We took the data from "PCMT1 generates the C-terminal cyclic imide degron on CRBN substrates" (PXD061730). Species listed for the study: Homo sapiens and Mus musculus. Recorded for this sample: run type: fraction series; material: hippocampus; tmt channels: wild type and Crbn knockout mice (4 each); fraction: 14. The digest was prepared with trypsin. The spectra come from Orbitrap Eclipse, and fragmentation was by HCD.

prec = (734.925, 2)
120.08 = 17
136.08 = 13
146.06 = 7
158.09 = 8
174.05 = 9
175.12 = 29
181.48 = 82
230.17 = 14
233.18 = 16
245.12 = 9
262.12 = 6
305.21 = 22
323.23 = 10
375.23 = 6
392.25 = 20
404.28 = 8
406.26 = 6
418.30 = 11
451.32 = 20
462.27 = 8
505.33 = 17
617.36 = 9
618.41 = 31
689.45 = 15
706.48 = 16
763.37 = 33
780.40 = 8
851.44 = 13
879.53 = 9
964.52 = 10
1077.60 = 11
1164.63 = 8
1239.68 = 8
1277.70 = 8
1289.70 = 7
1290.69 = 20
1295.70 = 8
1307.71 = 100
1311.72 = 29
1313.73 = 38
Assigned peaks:
175.12 y1
375.23 y3
462.27 y4
780.40 y6
851.44 y7
964.52 y8
1077.60 y9
392.25 b1
505.33 b2
618.41 b3
689.45 b4
879.53 b5
158.09 y1-NH3
245.12 y2-NH3
763.37 y6-NH3
1277.70 b9-NH3
305.21 intact tag
Proposed peptide: [+304.2071]-SLLAW[+3.9949]QSLSR
Confidence: fairly confident
Lower-ranked matches: none in contention
Mods: a TMTpro tag on the N-terminus and oxidation to kynurenine on W5
Formula: C59[13C]7H110N16[15N]2O19
Monoisotopic mass: 1467.8370 Da
Intensity explained: 36%
Cleavages seen: 8 of 9
Source protein: Plectin (Plec, Q9QXS1)
Protein positions: 1037-1046
Taxon: Mus musculus
Order not fixed by the main ion series: L8-S9